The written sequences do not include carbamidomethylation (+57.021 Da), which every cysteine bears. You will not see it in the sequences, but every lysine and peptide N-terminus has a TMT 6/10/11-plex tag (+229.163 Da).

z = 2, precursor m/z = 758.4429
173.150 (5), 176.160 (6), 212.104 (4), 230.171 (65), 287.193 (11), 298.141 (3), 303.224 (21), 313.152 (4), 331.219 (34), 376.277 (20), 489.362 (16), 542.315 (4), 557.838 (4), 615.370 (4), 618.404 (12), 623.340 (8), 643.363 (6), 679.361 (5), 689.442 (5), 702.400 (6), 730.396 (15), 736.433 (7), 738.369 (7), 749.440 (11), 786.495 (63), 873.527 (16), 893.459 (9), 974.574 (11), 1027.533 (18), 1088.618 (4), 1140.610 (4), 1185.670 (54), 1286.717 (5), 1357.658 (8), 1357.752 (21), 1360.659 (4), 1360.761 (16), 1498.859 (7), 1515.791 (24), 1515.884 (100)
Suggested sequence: TPNTSPAELK
Conf.: high
Other possibilities: n/a
PTMs: only the fixed ones
Chemical formula: C61[13C]8H116N14[15N]2O21
Cleavages seen: 9 of 9
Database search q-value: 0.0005
Protein: Vitamin D-binding protein (Gc, P21614)
Taxon: Mus musculus
Measured neutral mass: 1514.871 Da
Ions assigned:
376.277  y1+
489.362  y2+
618.404  y3+
689.442  y4+
786.495  y5+
873.527  y6+
974.574  y7+
1088.618  y8+
1185.670  y9+
331.219  b1+
542.315  b3+
643.363  b4+
730.396  b5+
1027.533  b8+
1140.610  b9+
303.224  a1+
615.370  a4+
702.400  a5+
749.440  prec-H2O++
1515.884  prec+
212.104  internal-PN
298.141  internal-PAE
313.152  internal-PNT
230.171  tag ion

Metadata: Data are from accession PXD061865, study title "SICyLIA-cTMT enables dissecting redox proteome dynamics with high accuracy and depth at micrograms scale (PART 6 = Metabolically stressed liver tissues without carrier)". Organism: Mus musculus. This study develops SICyLIA-TMT, which labels reduced and reversibly oxidized cysteines with light and heavy iodoacetamide and multiplexes samples with TMT, to quantify cysteine oxidation and protein levels together. This part measures liver tissue from leptin-deficient obese ob/ob mice and lean wild-type mice without a carrier channel, with all samples mixed in one TMT set. Liver lysed in SDS buffer with light IAA; reversible oxidations reduced with DTT and alkylated with heavy IAA; TCA precipitation, Lys-C/trypsin digestion, TMT labelling, high-pH reverse-phase fractionation, nano-LC-MS/MS on Orbitrap Fusion Lumos; MaxQuant. Experimental condition: strain: C57BL/6J background; material: liver; tmt channels: wild type and ob/ob mouse livers. Proteolytic enzyme: trypsin. Spectra from Orbitrap Fusion Lumos. Fragment m/z values are singly charged equivalents where a charge could be assigned, and as recorded otherwise.